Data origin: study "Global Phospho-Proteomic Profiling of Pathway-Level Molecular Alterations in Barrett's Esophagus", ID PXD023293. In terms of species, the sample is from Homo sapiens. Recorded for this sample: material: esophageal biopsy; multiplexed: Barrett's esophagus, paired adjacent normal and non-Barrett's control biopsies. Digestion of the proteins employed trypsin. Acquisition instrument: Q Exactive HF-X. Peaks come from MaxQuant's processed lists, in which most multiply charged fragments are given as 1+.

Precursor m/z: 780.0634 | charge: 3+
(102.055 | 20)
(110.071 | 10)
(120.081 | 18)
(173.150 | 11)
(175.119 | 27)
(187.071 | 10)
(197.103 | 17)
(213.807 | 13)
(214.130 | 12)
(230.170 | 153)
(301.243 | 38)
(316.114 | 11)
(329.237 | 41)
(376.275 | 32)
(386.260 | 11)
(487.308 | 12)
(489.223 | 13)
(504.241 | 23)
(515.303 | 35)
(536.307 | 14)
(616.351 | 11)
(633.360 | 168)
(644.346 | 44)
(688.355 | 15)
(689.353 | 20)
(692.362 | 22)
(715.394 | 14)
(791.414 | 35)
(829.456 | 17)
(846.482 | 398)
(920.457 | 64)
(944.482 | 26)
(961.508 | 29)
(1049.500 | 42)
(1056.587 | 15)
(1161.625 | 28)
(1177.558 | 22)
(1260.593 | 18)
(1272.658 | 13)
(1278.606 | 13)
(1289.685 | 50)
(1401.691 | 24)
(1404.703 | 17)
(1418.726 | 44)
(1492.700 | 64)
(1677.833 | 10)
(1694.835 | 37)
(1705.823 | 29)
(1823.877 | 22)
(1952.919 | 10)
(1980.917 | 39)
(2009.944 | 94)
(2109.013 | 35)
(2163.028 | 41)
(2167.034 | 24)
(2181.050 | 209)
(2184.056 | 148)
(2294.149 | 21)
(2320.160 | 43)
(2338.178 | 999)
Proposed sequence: (+229.16)-VGEEFEEQTVDGRPC(+57.02)K(+229.16)
Estimated probability: 0.99
PTMs: a TMT 6/10/11-plex tag on the N-terminus, carbamidomethylation on C15 and a TMT 6/10/11-plex tag on K16
Protein match: Cellular retinoic acid-binding protein 2 (CRABP2, P29373)
Location: 68-83
Species: Homo sapiens
Observed mass: 2337.168 Da
Explained peaks: prec 2338.18; y5 846.48; y3 633.36; cleaved tag 230.17; y15 2009.94; b11 1492.70; b6 920.46; y9 1289.69; b4 644.35; y10 1418.73; b7 1049.50; b1 329.24; a1 301.24; y12 1694.84; b3 515.30; b5 791.41; y1 376.28; y6 961.51; b13 1705.82; y8 1161.63; y6-NH3 944.48; y10-NH3 1401.69; b8 1177.56; y13 1823.88; imm(E) 102.06; b9-H2O 1260.59; imm(F) 120.08; y5-NH3 829.46; y2 536.31; b9 1278.61; y9-NH3 1272.66; a3 487.31; int GR 214.13; b2 386.26; int GEE 316.11; a4 616.35; a13 1677.83; int GE 187.07; y14 1952.92